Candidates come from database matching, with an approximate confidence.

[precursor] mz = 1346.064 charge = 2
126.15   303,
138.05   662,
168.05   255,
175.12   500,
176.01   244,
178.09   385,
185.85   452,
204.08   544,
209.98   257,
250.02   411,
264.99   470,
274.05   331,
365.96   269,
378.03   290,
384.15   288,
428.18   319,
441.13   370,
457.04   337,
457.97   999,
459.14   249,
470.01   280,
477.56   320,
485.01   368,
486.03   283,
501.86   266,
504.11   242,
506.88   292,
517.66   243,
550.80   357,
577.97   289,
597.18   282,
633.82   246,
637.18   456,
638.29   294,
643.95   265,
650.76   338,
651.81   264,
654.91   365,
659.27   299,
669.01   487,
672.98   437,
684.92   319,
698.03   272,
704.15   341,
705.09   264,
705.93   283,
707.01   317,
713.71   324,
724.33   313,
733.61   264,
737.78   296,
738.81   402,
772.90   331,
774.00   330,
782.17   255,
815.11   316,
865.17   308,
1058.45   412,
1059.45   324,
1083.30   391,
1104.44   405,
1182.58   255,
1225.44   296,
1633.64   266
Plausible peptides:
* GGEERVGEEDEEAAEAEAEAEEAER	fairly high
Theoretical neutral mass: 2690.1063 Da
Cleavages seen: 5 of 24
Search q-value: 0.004
Measured neutral mass: 2690.113 Da
Peak annotations: 175.12 y1, 504.11 y4, 704.15 y6, 1104.44 y10, 1633.64 y15, 1058.45 b10, 643.95 y12-H2O 2+, 1059.45 b10 13C

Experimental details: Biological source: Homo sapiens. The study asks whether pregnancy-related proteins in cerebrospinal fluid are associated with preeclampsia. CSF collected at spinal anesthesia from preeclamptic women, normotensive pregnant women and non-pregnant women was compared by label-free proteomics. The sample: material: cerebrospinal fluid. The proteins underwent trypsin digestion. Instrument and fragmentation method: Orbitrap Fusion Lumos, HCD. Expect fragment mass errors of up to 0.5 m/z.